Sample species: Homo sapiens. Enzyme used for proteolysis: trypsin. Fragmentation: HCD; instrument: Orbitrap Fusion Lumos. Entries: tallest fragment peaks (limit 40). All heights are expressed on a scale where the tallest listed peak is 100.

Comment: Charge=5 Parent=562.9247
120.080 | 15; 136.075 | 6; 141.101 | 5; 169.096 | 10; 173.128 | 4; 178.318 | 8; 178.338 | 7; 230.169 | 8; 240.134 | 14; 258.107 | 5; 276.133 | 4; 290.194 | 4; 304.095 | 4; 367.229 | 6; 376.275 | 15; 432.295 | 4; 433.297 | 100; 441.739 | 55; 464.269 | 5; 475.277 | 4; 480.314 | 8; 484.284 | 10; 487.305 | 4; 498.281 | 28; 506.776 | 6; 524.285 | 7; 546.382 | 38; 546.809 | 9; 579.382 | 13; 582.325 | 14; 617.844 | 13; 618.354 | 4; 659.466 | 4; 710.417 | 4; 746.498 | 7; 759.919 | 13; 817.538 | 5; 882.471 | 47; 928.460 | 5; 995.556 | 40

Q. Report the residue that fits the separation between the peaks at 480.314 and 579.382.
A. The step is 99.068; valine (V) has residue mass 99.068 and matches it.

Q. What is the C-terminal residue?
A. K (lysine).

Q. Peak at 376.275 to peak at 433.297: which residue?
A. That is a gap of 57.022, so it matches glycine (G) (residue mass 57.021).

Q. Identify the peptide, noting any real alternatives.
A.
1. [TMT6plex]-HLVMGDIPAAVNAFQEAASLLGK[TMT6plex] (confidence 0.90)

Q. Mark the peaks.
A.
- 376.275: y_1 +K[TMT6plex]
- 433.297: y_2 +G
- 546.382: y_3 +L
- 659.466: y_4 +L
- 746.498: y_5 +S
- 817.538: y_6 +A
- 367.229: b_1 +[TMT6plex]-H
- 480.314: b_2 +L
- 579.382: b_3 +V
- 290.194: b_3++
- 710.417: b_4 +M
- 882.471: b_6 +GD
- 441.739: b_6++
- 995.556: b_7 +I
- 498.281: b_7++
- 546.809: b_8++ +P
- 582.325: b_9++ +A
- 617.844: b_10++ +A
- 759.919: b_13++ +VNA
- 141.101: internal PA-CO
- 169.096: internal PA
- 240.134: internal PAA
- 258.107: internal QE
- 276.133: internal FQ
- 304.095: internal MGD
- 524.285: internal PAAVNA
- 120.080: immonium F
- 230.169: whole tag